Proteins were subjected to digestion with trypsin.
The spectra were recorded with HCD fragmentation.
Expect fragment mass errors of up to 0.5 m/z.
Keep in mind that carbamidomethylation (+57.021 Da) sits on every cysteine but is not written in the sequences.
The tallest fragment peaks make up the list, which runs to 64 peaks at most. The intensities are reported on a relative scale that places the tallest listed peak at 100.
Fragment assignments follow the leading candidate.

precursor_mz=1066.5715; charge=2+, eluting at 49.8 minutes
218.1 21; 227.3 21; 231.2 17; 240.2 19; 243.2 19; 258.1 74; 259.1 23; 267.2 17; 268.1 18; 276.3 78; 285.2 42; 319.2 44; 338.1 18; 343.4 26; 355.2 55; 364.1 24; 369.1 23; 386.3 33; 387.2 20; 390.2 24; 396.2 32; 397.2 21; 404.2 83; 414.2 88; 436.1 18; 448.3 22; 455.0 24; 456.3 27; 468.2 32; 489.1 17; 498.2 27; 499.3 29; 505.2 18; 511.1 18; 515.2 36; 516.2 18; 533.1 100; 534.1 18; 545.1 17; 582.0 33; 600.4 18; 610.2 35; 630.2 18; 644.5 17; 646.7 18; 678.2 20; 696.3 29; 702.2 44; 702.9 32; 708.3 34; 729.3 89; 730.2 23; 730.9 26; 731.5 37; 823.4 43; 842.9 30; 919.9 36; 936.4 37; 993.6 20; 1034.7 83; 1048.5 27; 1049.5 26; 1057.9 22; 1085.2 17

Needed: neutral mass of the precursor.
Taking the proton mass 1.00728 off the m/z and then multiplying by 2 gives 2131.128 Da.

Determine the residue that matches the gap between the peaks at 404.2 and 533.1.
The observed gap, 128.9, agrees with the residue mass of glutamate (E), 129.0.

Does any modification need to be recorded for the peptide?
Yep: oxidation on M14.

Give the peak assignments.
218.1 y2
319.2 y3
448.3 y4
708.3 y6
823.4 y7
936.4 y8
1049.5 y9
276.3 b2
404.2 b3
533.1 b4
630.2 b5
729.3 b6
258.1 b2-H2O
386.3 b3-H2O
515.2 b4-H2O
505.2 a4
534.1 b4 13C
730.2 b6 13C

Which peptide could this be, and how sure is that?
FKQEPVPSAVILDM[Oxidation]LETAK (prob. 99%)

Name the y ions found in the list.
y2, y3, y4, y6, y7, y8 and y9.

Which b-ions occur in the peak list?
b2, b3, b4, b5 and b6.